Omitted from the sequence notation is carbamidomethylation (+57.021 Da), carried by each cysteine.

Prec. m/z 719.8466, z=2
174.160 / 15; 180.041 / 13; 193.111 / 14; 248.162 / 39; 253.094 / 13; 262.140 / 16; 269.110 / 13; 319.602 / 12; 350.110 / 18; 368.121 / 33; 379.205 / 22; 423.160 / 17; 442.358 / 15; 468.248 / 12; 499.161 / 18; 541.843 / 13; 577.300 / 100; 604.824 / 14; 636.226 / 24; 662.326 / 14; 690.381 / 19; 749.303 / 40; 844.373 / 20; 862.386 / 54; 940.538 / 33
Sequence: DDHMHLIPTMTK - confident
PTMs: none
Elemental formula: C61H99N17O19S2
Source protein: Protein FAM136A (FAM136A, Q96C01)
Protein's organism: Homo sapiens
Observed mass: 1437.679 Da
Residues whose order the peaks leave open: P8-T9, T11-K12
Fragment annotation:
248.162	y2
253.094	int. DH
269.110	int. HM
350.110	b3-H2O
368.121	b3
379.205	y3
499.161	b4
577.300	y5
604.824	y10²⁺
636.226	b5
662.326	y11²⁺
690.381	y6
749.303	b6
844.373	b7-H2O
862.386	b7
940.538	y8

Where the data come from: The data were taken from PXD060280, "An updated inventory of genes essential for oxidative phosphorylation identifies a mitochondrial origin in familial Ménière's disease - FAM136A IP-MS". Source organism: Homo sapiens. Proteolysis: trypsin. Fragmentation was carried out by HCD, with Orbitrap Exploris 480 as the instrument.